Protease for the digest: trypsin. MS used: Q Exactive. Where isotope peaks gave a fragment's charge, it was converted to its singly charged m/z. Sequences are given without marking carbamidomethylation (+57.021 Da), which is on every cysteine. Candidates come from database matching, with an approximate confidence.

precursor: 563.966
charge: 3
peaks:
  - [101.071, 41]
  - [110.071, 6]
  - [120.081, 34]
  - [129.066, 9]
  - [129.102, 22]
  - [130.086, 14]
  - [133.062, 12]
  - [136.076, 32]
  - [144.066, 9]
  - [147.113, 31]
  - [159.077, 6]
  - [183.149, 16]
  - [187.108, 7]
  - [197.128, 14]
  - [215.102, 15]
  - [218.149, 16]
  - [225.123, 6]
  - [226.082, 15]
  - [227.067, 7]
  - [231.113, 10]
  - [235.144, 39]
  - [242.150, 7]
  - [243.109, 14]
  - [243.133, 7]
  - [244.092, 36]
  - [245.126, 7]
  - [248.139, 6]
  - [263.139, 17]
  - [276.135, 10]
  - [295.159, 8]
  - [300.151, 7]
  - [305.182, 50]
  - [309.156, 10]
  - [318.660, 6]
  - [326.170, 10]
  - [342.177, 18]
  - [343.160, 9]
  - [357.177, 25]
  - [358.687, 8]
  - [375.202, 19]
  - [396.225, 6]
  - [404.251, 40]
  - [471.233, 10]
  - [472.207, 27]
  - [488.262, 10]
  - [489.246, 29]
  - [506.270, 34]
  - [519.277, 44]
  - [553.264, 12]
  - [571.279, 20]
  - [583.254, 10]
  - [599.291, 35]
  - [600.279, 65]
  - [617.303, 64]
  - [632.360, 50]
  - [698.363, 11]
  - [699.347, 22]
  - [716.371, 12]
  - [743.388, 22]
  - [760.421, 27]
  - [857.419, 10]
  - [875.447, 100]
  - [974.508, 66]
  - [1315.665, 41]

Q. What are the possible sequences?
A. QFVNQVVDQLDVSAK
Estimated probability: 99%

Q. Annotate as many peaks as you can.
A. 875.447 -> y8 | 974.508 -> y9 | 600.279 -> b5-NH3 | 617.303 -> b5 | 632.360 -> y6 | 305.182 -> y3 | 519.277 -> y5 | 101.071 -> a1 | 404.251 -> y4 | 244.092 -> int DQ | 599.291 -> b5-H2O | 120.081 -> imm. F | 147.113 -> y1 | 489.246 -> b4 | 472.207 -> int DQLD | 760.421 -> y7 | 357.177 -> int DQL | 129.102 -> y1-H2O | 743.388 -> y7-NH3 | 699.347 -> b6-NH3 | 375.202 -> b3 | 342.177 -> int VNQ | 218.149 -> y2 | 215.102 -> int VD | 243.109 -> int NQ | 130.086 -> y1-NH3 | 716.371 -> b6 | 698.363 -> b6-H2O | 276.135 -> b2 | 471.233 -> b4-H2O | 343.160 -> int VDQ | 187.108 -> int VS | 242.150 -> int QL | 159.077 -> int SA | 248.139 -> a2

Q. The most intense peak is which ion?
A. The annotation at m/z 875.447 is y8, which stands for the last 8 residues (DQLDVSAK), charge 1+.